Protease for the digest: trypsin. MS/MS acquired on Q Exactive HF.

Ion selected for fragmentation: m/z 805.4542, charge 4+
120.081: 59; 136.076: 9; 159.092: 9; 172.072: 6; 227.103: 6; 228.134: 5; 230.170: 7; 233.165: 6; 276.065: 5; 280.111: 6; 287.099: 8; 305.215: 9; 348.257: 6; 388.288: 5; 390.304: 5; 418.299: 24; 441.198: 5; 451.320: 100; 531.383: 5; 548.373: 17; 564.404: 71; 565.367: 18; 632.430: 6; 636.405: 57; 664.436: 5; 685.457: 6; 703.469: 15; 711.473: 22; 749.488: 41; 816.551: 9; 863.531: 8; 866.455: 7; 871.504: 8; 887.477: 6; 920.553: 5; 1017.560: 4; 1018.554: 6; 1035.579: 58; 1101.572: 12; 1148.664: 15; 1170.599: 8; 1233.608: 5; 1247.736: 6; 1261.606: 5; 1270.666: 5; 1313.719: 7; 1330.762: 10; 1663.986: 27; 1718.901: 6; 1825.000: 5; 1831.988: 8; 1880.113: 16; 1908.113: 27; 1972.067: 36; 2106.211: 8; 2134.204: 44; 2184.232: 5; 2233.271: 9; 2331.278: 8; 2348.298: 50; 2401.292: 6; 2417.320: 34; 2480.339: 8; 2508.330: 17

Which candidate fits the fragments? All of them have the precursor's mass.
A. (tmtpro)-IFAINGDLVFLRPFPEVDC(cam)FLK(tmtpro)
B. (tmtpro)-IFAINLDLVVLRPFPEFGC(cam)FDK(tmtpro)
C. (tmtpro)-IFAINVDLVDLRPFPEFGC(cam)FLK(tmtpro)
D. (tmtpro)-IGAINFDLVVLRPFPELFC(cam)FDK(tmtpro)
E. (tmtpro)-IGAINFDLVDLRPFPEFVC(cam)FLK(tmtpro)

(A)
Looking at matched b and y ions, we get 22 for A, 6 for B, 11 for C, 8 for D and 13 for E.

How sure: confident
Peak labels:
y1 451.320
y2 564.404
y3 711.473
y4 871.504
y12 1825.000
y13 1972.067
y15 2184.232
b1 418.299
b2 565.367
b3 636.405
b4 749.488
b5 863.531
b6 920.553
b7 1035.579
b8 1148.664
b9 1247.736
b12 1663.986
b14 1908.113
b16 2134.204
b17 2233.271
b18 2348.298
b19 2508.330
b7-H2O 1017.560
b7-NH3 1018.554
b18-NH3 2331.278
a1 390.304
a14 1880.113
a16 2106.211
a19 2480.339
int NG 172.072
int PE 227.103
int IN 228.134
int DC(cam) 276.065
int NGD 287.099
int PEVD 441.198
imm. F 120.081
intact tag 305.215